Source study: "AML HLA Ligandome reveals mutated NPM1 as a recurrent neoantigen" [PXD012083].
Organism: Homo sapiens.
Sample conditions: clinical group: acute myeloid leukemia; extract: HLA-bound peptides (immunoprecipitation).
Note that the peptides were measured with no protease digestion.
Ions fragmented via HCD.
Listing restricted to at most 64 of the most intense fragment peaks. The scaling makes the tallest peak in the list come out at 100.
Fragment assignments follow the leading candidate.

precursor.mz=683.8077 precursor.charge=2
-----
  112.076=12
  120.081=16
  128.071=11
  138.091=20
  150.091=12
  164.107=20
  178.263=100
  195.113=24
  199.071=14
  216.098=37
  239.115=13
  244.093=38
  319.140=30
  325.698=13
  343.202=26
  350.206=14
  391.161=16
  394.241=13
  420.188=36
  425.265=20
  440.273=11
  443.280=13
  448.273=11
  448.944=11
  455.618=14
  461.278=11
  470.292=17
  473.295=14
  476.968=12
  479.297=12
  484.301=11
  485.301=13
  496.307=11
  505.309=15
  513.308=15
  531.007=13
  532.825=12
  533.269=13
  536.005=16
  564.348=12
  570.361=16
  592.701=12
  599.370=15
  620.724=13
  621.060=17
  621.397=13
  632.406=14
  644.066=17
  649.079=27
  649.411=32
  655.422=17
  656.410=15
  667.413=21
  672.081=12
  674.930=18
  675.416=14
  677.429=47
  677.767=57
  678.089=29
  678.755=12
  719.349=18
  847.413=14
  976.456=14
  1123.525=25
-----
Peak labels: y2 +HY (319.140), y3 +T (420.188), y4 +I (533.269), y5 +W (719.349), y6 +Q (847.413), y7 +E (976.456), y8 +F (1123.525), b2 +NE (244.093), b3 +F (391.161), a2 (216.098), imm. F (120.081)
Proposed peptides:
  NEFEQWITHY, probability 0.99
Mods: none | Elemental formula: C64H83N15O19 | Theoretical neutral mass: 1365.5990 Da | Precursor error: +1.4 ppm | Share of listed intensity explained: 21% | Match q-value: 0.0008 | From protein: Serine/threonine-protein kinase SMG1 (SMG1, Q96Q15) | Protein positions: 2558-2567 | Measured neutral mass: 1365.601 Da